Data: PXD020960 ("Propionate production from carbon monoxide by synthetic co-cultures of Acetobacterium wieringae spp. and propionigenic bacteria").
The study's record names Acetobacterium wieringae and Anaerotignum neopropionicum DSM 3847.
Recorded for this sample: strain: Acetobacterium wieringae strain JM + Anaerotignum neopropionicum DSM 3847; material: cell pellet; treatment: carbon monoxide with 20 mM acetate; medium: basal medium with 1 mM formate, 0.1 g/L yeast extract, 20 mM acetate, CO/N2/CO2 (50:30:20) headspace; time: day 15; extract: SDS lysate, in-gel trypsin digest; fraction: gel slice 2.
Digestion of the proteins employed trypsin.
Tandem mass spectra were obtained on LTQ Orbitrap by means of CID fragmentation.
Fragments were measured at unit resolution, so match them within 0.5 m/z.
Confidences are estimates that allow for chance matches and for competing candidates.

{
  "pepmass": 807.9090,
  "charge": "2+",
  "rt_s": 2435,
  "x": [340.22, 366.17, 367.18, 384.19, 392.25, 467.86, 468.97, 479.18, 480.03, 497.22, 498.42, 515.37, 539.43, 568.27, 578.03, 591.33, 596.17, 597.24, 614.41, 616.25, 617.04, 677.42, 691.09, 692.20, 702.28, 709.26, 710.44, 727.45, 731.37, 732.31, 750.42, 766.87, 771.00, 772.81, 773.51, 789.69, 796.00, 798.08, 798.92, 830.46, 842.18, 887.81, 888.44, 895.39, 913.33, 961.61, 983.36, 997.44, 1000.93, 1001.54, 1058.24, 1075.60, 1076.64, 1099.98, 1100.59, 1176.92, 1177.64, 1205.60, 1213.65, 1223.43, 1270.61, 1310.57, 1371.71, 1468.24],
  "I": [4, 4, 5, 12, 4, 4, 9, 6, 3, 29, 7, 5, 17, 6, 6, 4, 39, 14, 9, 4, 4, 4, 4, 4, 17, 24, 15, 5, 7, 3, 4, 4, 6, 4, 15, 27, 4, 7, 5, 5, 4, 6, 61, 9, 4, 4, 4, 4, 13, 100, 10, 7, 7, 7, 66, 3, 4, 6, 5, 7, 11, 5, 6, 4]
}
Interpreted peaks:
384.19	b4-H2O
392.25	y4
497.22	b5-H2O
515.37	b5
539.43	y5
596.17	b6-H2O
614.41	b6
702.28	y6
709.26	b7-H2O
727.45	b7
773.51	y7
888.44	y8
895.39	b9-H2O
913.33	b9
1001.54	y9
1100.59	y10
1205.60	b11-H2O
1213.65	y11
1223.43	b11
1270.61	y12
1310.57	b12
1371.71	y13
Top candidate: ENTGLVIDAYFSGTK
Estimated confidence: very high, 99%
PTMs: none; Theoretical neutral mass: 1613.7937 Da; Precursor mass error: +6.0 ppm; Matched intensity: 64%; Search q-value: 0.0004; Measured neutral mass: 1613.803 Da